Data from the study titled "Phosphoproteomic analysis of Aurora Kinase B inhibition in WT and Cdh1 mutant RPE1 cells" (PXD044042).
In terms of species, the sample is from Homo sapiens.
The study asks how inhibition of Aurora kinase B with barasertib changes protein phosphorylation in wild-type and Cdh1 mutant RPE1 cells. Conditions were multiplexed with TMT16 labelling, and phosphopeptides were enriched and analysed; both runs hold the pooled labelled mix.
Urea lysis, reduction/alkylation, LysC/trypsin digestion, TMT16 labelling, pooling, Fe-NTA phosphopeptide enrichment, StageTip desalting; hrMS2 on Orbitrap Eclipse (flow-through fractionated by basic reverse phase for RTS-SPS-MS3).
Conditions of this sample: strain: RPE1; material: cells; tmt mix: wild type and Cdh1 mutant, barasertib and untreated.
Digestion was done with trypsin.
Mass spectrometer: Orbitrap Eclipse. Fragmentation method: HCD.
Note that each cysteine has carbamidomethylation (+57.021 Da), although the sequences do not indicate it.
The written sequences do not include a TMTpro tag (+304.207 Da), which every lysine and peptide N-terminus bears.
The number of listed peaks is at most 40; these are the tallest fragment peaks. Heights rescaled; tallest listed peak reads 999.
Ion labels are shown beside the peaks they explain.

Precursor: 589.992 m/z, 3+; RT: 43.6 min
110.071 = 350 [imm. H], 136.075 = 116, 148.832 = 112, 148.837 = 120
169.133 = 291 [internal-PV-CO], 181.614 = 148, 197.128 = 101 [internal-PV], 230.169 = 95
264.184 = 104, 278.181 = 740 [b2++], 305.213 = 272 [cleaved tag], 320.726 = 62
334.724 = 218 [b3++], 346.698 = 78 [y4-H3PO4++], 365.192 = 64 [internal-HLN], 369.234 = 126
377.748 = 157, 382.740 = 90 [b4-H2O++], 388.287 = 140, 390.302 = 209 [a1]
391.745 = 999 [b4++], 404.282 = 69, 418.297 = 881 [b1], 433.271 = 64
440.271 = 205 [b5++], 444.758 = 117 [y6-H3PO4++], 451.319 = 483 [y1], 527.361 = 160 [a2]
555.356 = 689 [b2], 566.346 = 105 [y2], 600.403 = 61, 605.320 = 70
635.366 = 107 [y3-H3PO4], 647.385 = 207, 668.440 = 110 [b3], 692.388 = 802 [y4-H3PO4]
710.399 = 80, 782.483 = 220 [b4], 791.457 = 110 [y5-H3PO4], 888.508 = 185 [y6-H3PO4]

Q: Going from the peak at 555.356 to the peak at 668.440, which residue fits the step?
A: They sit 113.084 apart, and that matches leucine or isoleucine (L/I) (residue mass 113.084).

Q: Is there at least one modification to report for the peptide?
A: Reportable modification: yes; phosphorylation on S8.

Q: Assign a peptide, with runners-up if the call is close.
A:
* IHLNPVGS[Phospho]DK (99%)

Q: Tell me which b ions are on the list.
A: b1, b2, b3, b4 and b5.

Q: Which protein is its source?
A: Dystonin (DST, Q03001), residues 2495 to 2504.